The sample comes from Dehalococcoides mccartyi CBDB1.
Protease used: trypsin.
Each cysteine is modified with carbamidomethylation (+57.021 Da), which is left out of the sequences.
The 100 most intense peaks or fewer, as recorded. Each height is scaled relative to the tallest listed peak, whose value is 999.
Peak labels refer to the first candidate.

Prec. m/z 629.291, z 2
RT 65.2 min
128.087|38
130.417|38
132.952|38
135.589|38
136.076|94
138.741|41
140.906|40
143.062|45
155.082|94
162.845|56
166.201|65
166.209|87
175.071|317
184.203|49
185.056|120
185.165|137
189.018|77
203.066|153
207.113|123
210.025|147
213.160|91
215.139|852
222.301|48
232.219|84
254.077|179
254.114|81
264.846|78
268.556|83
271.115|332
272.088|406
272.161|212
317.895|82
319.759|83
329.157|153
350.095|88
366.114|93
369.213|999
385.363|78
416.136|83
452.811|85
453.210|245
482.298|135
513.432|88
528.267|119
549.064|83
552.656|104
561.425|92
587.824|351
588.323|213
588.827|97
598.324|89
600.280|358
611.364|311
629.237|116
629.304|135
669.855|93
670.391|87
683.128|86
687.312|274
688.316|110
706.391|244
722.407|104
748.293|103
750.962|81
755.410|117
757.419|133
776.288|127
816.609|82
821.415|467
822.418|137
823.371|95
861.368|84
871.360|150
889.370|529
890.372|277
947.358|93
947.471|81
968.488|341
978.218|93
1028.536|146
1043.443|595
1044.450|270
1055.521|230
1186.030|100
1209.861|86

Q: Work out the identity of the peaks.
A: 215.139 y2; 272.161 y3; 369.213 y4; 482.298 y5; 706.391 y7; 821.415 y8; 968.488 y9; 1055.521 y10; 528.267 y10^2+; 203.066 b2; 776.288 b7; 889.370 b8; 1043.443 b10; 185.056 b2-H2O; 272.088 b3-H2O; 871.360 b8-H2O; 175.071 a2; 748.293 a7; 155.082 PG internal; 453.210 DSHL internal; 822.418 y8 M+1; 890.372 b8 M+1; 1044.450 b10 M+1

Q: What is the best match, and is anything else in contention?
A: DSSFDSHLPGPV, 99%

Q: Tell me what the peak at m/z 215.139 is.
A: That's y2 at m/z 215.139, in other words the last 2 residues (PV), charge 1+.

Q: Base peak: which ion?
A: The peak at m/z 369.213 is y4: the last 4 residues (PGPV), charge 1+.

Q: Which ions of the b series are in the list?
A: b2, b7, b8 and b10.